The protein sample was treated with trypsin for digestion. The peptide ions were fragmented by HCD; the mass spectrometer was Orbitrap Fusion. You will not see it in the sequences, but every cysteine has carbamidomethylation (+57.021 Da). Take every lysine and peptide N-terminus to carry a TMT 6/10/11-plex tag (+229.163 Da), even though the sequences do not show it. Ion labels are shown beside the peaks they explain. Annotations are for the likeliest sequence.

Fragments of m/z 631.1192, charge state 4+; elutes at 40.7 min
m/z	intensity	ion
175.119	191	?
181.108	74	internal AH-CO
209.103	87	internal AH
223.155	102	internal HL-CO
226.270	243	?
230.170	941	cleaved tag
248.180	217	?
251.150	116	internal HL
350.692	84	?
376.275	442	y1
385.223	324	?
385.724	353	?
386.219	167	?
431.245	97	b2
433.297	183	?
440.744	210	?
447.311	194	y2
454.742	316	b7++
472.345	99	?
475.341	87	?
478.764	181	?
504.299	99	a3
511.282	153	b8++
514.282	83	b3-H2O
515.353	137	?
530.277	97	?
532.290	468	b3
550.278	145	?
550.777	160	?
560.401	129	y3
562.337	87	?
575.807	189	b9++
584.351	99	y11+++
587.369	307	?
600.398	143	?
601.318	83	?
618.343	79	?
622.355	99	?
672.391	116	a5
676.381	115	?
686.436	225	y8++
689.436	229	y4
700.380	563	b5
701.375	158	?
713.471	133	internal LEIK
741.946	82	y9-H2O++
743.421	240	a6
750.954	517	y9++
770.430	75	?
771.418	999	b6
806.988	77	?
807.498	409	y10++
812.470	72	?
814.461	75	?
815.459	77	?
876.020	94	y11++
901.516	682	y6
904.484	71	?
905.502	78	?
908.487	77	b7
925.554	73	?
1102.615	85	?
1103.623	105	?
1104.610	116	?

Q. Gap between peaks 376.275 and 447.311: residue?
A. Gap of 71.036 observed, consistent with residue mass 71.037 for alanine (A).

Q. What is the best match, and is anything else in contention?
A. {"SNTPAAHLEIKPDELAK": 0.99}

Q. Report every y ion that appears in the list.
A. y1, y2, y3, y4, y6, y8, y9, y10 and y11.

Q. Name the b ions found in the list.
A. b2, b3, b5, b6, b7, b8 and b9.

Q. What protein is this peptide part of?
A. SPATS2-like protein (SPATS2L, Q9NUQ6), residues 199 to 215.

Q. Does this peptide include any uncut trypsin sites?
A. No missed sites.